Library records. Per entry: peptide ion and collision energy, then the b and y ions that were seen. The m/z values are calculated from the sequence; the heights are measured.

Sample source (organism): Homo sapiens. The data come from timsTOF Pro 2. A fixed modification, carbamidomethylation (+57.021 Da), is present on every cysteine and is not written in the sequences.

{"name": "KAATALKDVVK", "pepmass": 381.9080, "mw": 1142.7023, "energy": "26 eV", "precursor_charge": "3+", "mz_values": [200.139,246.181,294.689,372.224,400.237,443.261,449.771,460.277,556.345,588.372,701.456,772.493,873.540], "intensity_values": [100.0,21.5,46.2,10.8,24.7,40.9,75.3,23.7,26.9,82.8,25.8,11.8,26.9], "ion": ["b2","y2","y5++","b4","b8++","b5","b9++","y4","b6","y5","y6","y7","y8"]}

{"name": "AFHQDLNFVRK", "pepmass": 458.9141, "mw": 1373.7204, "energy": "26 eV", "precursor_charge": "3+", "mz_values": [356.172,402.282,484.230,510.285,549.351,578.815,599.257,663.394,712.341,776.478,826.384,891.505], "intensity_values": [70.3,31.2,54.7,50.0,100.0,34.4,46.9,45.3,54.7,93.8,51.6,59.4], "ion": ["b3","y3","b4","y8++","y4","y9++","b5","y5","b6","y6","b7","y7"]}

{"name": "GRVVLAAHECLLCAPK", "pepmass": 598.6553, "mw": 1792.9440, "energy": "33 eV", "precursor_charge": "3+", "mz_values": [313.198,402.746,467.267,475.233,525.351,547.282,588.317,596.388,603.824,660.366,667.425,701.401,804.484,933.526,990.475,1093.557], "intensity_values": [14.0,21.0,100.0,7.0,22.4,46.9,16.1,32.2,34.3,16.1,40.6,42.7,7.7,28.0,7.0,7.7], "ion": ["b3","b8++","b9++","y4","b5","b10++","y5","b6","b11++","b12++","b7","y6","b8","b9","y8","b10"]}

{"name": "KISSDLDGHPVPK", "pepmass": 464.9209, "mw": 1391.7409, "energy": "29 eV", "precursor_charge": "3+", "mz_values": [242.186,244.166,329.218,343.234,375.201,431.743,440.287,477.238,489.256,525.764,531.277,532.772,575.299,576.288,577.346,634.367,644.361,749.394,759.388,816.410,862.478,953.469,977.505,1064.537,1151.569], "intensity_values": [19.5,100.0,37.1,36.2,17.6,23.3,80.0,20.5,12.9,20.9,31.0,25.2,19.5,28.1,29.1,29.5,11.9,31.4,17.6,32.4,19.0,15.2,22.4,4.8,20.9], "ion": ["b2","y2","b3","y3","y7++","y8++","y4","b9++","y9++","b10++","b5","y10++","b11++","y11++","y5","y6","b6","y7","b7","b8","y8","b9","y9","y10","y11"]}

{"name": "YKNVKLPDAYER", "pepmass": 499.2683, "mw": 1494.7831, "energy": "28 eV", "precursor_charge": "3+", "mz_values": [175.119,292.166,304.162,373.732,375.674,406.208,422.258,467.225,496.264,505.277,538.262,602.820,633.372,653.289,666.867,746.456,750.342,863.426,991.521], "intensity_values": [45.0,58.9,33.1,51.7,39.7,40.4,21.9,56.3,19.2,39.7,92.0,29.2,21.9,23.2,27.1,9.3,100.0,15.2,62.3], "ion": ["y1","b2","y2","b6++","y6++","b3","b7++","y3","y8++","b4","y4","y10++","b5","y5","y11++","b6","y6","y7","y8"]}

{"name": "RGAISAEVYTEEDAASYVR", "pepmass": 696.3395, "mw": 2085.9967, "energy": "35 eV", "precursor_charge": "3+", "mz_values": [398.251,437.251,524.283,524.775,556.320,570.762,595.320,666.357,685.363,781.384,782.368,784.431,910.427,947.495,1039.469,1048.542,1140.517,1303.580], "intensity_values": [51.0,56.7,31.7,47.1,36.5,49.0,79.8,59.6,100.0,35.6,29.8,78.9,21.2,56.7,35.6,20.2,28.9,9.6], "ion": ["b4","y3","y4","b10++","b6","y10++","y5","y6","b7","y7","b15++","b8","y8","b9","y9","b10","y10","y11"]}

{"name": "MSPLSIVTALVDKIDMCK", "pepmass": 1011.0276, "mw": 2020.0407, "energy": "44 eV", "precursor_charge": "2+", "mz_values": [307.143,429.217,438.184,516.249,629.333,666.295,728.401,794.390,1008.485,1112.638,1121.569,1192.606,1293.654,1392.723,1592.839], "intensity_values": [15.9,42.8,58.7,36.5,65.1,66.7,74.6,57.1,15.9,33.3,100.0,15.9,42.8,17.5,36.5], "ion": ["y2","b4","y3","b5","b6","y5","b7","y6","y8","b11","y9","y10","y11","y12","y14"]}

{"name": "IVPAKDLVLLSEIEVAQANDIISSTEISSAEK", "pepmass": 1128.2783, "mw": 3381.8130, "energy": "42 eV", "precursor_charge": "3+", "mz_values": [276.155,347.193,434.225,521.257,531.850,624.372,639.887,696.429,737.456,760.950,763.383,810.485,836.524,846.003,846.918,864.431,910.032,945.551,949.608,951.463,1002.572,1038.495,1062.692,1116.628,1149.724,1151.579,1173.170,1216.686,1260.202,1264.663,1278.767,1375.247,1379.690,1431.789,1493.733,1520.893,1564.770,1619.962,1690.999,1692.829], "intensity_values": [26.7,22.4,38.8,100.0,44.8,33.6,21.6,46.6,22.4,75.9,24.1,44.0,47.4,52.6,19.8,8.6,68.9,9.5,8.6,8.6,31.0,57.8,21.6,42.2,34.5,12.1,8.6,31.0,50.9,8.6,8.6,8.6,53.5,21.6,32.8,8.6,49.1,37.1,10.3,8.6], "ion": ["y2","y3","y4","y5","b10++","b6","b12++","b13++","b7","b14++","y7","b15++","b8","b16++","y16++","y8","b17++","b18++","b9","y9","b19++","y10","b10","b21++","b11","y11","b22++","b23++","b24++","y12","b12","b26++","y13","b27++","y14","b14","y15","b15","b16","y16"]}

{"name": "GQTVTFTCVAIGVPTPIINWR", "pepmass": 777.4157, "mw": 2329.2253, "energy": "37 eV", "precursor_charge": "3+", "mz_values": [287.135,386.203,399.735,498.785,588.325,701.409,798.462,895.398,899.510,994.466,996.562,1152.652,1265.736], "intensity_values": [76.8,14.5,100.0,59.4,60.9,39.1,55.1,78.3,17.4,50.7,79.7,50.7,14.5], "ion": ["b3","b4","y6++","y8++","y4","y5","y6","b8","y7","b9","y8","y10","y11"]}

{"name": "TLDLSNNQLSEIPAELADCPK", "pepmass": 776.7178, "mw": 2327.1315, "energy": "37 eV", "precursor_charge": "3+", "mz_values": [330.166,352.176,404.196,443.250,452.216,500.742,519.223,530.282,590.260,703.344,832.387,886.427,903.424,999.511,999.994,1000.477,1113.561,1215.585,1329.635], "intensity_values": [78.9,100.0,33.6,35.2,51.6,49.2,64.8,7.8,20.3,9.4,46.1,36.7,54.7,7.8,7.8,35.9,7.8,97.7,8.6], "ion": ["b3","y6++","y3","b4","y8++","y9++","y4","b5","y5","y6","y7","b8","y8","b9","y18++","y9","y10","b11","y12"]}

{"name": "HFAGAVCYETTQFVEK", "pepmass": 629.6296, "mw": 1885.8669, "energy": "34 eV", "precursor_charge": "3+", "mz_values": [484.230,583.299,650.351,743.329,906.393,981.489], "intensity_values": [100.0,64.4,16.9,91.5,35.6,42.4], "ion": ["b5","b6","y5","b7","b8","y8"]}

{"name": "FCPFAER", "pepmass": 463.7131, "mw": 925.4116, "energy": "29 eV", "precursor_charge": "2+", "mz_values": [304.162,308.106,375.199,405.159,522.267,552.228,619.320,623.265,779.350], "intensity_values": [2.1,5.5,6.1,4.6,21.2,1.9,100.0,0.9,2.7], "ion": ["y2","b2","y3","b3","y4","b4","y5","b5","y6"]}